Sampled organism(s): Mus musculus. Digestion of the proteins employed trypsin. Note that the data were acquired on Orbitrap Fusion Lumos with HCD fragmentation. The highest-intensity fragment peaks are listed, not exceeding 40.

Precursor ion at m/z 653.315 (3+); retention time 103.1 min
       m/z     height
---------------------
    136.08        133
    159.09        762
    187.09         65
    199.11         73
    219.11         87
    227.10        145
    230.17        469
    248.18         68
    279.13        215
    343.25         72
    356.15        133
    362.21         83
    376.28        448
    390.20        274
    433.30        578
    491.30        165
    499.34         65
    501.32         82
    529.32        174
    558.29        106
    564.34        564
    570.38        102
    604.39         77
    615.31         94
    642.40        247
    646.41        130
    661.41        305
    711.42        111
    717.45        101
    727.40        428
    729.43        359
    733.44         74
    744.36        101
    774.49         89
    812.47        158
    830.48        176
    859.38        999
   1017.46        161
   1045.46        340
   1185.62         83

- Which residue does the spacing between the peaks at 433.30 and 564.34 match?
  Peak-to-peak difference 131.04; matches methionine (M), residue mass 131.04.

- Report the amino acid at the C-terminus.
  The residue is lysine (K).

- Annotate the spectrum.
    376.28 y1+
  433.30 y2+
  564.34 y3+
  727.40 y4+
  390.20 b1+
  558.29 b3+
  615.31 b4+
  744.36 b5+
  859.38 b6+
  1045.46 b7+
  362.21 a1+
  1017.46 a7+
  136.08 immonium Y
  159.09 immonium W
  230.17 intact tag

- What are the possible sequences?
  [TMT6plex]-C[Carbamidomethyl]PAGEDWWYMGK[TMT6plex], 0.99

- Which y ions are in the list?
  y1, y2, y3 and y4.

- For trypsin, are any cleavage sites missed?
  No, none.